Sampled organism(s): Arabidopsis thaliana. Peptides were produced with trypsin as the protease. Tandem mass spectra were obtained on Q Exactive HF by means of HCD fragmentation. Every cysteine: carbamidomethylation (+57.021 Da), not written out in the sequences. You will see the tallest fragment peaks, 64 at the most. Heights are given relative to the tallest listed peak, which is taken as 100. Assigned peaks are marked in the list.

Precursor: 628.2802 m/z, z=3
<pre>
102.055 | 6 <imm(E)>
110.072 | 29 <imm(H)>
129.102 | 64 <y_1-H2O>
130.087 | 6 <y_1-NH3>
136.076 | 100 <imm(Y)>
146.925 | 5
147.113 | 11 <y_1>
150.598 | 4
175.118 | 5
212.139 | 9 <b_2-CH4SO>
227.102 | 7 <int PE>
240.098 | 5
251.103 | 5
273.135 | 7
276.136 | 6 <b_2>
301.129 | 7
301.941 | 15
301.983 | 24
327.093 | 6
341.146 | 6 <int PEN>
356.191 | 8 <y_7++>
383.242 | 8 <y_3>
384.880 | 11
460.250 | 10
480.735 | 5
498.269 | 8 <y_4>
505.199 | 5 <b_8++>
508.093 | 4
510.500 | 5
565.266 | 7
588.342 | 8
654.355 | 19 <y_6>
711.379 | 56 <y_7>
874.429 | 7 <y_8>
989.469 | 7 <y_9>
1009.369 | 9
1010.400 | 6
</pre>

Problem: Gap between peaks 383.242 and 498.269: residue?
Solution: The interval measures 115.027 and matches aspartate (D), residue mass 115.027.

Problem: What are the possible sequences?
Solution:
1. M[Oxidation]KPENYDDYGGVDHVK, firm

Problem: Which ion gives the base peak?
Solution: It is imm(Y) at m/z 136.076: the immonium ion of tyrosine.

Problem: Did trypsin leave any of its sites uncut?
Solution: None were missed.